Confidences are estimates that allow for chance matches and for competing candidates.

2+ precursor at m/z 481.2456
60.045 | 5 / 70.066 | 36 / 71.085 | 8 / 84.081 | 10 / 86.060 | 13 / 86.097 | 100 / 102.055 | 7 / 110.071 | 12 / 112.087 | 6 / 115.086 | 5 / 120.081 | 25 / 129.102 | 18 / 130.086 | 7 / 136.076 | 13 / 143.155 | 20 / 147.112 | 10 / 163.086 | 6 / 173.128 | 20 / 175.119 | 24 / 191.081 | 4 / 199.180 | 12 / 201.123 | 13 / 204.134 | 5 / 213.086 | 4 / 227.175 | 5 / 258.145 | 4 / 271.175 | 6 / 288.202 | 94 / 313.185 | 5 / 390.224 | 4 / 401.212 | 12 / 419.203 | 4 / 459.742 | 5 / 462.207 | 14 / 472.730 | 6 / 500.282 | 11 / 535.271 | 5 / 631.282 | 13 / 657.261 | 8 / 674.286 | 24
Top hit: [Carbamyl]-FRDPDLR
Estimated probability: 80%
Could also be: -
Precursor neutral mass: 960.477 Da
Assigned peaks:
60.045 | 5 = ? / 70.066 | 36 = immonium P / 71.085 | 8 = ? / 84.081 | 10 = ? / 86.060 | 13 = ? / 86.097 | 100 = immonium L/I / 102.055 | 7 = ? / 110.071 | 12 = ? / 112.087 | 6 = immonium R-17 / 115.086 | 5 = ? / 120.081 | 25 = immonium F / 129.102 | 18 = ? / 130.086 | 7 = ? / 136.076 | 13 = ? / 143.155 | 20 = ? / 147.112 | 10 = ? / 163.086 | 6 = a1 / 173.128 | 20 = ? / 175.119 | 24 = y1 / 191.081 | 4 = b1 / 199.180 | 12 = ? / 201.123 | 13 = ? / 204.134 | 5 = ? / 213.086 | 4 = internal DP / 227.175 | 5 = ? / 258.145 | 4 = ? / 271.175 | 6 = y2-17 / 288.202 | 94 = y2 / 313.185 | 5 = ? / 390.224 | 4 = ? / 401.212 | 12 = ? / 419.203 | 4 = ? / 459.742 | 5 = ? / 462.207 | 14 = b3 / 472.730 | 6 = precursor-17^2 / 500.282 | 11 = y4 / 535.271 | 5 = ? / 631.282 | 13 = ? / 657.261 | 8 = b5-17 / 674.286 | 24 = b5

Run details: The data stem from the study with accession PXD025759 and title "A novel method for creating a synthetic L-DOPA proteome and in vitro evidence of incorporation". The sample analysed here came from Homo sapiens. SH-SY5Y pellets lysed in urea/thiourea/C7BzO, reduced (TCEP), acrylamide-alkylated, trypsin digested, C18 cleaned; pooled digest reacted with tyrosinase (borate, ascorbate, hydroxylamine, 30 °C 4 h), 3 kDa filtered; nanoLC C18 140 min, Q Exactive Plus DDA top12. Experimental condition: strain: SH-SY5Y; material: cell lysate tryptic digest (pooled, untreated cells); treatment: tyrosinase conversion; dose: tyrosinase:peptide 2:1. The digestion used trypsin.